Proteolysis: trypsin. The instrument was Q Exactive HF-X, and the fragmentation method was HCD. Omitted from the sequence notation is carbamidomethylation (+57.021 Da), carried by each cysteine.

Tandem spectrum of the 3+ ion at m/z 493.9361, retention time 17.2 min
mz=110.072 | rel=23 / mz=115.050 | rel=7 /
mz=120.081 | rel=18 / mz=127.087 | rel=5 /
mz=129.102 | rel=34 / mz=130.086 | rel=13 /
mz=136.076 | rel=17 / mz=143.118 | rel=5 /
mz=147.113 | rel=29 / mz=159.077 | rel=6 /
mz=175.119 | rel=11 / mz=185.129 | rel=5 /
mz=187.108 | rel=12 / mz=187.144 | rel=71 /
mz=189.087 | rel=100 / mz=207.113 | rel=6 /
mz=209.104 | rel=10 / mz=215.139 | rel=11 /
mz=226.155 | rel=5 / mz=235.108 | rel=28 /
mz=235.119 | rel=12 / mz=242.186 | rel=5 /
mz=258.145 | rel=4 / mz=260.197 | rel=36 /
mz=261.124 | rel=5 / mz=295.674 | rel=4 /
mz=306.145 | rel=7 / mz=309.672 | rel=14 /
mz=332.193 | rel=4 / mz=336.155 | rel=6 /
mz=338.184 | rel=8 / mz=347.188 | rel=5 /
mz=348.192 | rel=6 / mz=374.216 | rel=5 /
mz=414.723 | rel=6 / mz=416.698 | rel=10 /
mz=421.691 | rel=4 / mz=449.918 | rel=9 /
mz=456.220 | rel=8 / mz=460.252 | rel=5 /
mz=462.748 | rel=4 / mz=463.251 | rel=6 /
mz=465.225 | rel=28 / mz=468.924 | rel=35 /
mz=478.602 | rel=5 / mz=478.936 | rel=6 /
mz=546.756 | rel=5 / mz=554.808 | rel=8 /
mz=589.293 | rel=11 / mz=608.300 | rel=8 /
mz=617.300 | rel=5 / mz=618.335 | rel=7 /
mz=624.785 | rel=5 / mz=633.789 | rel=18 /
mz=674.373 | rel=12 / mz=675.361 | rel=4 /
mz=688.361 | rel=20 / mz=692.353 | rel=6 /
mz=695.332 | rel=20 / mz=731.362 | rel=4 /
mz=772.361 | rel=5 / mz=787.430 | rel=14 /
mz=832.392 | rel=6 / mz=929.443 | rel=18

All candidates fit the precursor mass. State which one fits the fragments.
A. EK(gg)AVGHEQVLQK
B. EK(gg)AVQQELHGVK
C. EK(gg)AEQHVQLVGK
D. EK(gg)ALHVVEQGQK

D, which is EK(gg)ALHVVEQGQK. b and y ions matched: 2 for A, 3 for B, 3 for C and 9 for D.

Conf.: 99%
Labelled peaks: [(110.072, "immonium H"), (129.102, "y1-H2O"), (130.086, "y1-NH3"), (147.113, "y1"), (258.145, "y2-NH3"), (332.193, "y3"), (338.184, "b5-H2O^2+"), (347.188, "b5^2+"), (460.252, "y4"), (462.748, "y8^2+"), (554.808, "y10^2+"), (589.293, "y5"), (675.361, "b5-H2O"), (688.361, "y6"), (787.430, "y7")]